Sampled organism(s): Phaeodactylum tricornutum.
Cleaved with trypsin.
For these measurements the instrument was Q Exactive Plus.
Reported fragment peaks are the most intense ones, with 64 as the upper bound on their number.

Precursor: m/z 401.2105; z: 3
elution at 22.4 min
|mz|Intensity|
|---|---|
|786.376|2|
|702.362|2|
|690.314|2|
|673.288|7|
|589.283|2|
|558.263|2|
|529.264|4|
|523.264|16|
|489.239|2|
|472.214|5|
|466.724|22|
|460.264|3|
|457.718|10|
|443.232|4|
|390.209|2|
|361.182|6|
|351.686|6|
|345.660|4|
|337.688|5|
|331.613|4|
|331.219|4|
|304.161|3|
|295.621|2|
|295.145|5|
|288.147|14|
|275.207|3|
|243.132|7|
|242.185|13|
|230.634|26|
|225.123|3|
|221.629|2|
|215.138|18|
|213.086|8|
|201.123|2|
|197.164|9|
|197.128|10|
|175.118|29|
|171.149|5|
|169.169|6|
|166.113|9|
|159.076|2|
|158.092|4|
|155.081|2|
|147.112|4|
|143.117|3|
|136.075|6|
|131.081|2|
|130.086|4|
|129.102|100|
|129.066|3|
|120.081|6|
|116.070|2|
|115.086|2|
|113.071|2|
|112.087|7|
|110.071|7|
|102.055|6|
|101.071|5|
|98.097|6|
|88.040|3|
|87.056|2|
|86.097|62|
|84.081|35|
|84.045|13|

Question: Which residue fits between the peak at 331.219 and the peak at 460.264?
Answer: The step is 129.045; glutamate (E) has residue mass 129.043 and matches it.

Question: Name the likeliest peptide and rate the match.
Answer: (+57.02)-VIEIDDERR (0.90)

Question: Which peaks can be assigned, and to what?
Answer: 84.045 [imm E-H2O], 86.097 [imm L/I], 88.040 [imm D], 102.055 [imm E], 112.087 [imm R-NH3], 129.102 [a1], 158.092 [y1-NH3], 166.113 [y2²⁺], 175.118 [y1], 215.138 [internal IE-CO], 221.629 [y3-H2O²⁺], 225.123 [internal IE-H2O], 230.634 [y3²⁺], 242.185 [a2], 243.132 [internal IE], 288.147 [y4²⁺], 331.219 [y2], 345.660 [y5²⁺], 443.232 [y3-NH3], 457.718 [y7-H2O²⁺], 460.264 [y3], 466.724 [y7²⁺], 523.264 [y8²⁺], 558.263 [y4-NH3], 673.288 [y5-NH3], 690.314 [y5], 786.376 [y6-NH3]

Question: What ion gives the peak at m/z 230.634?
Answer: The peak at m/z 230.634 is y3²⁺: the last 3 residues (ERR), charge 2+.

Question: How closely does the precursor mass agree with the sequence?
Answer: Calc. m/z 401.2106, error -0.2 ppm.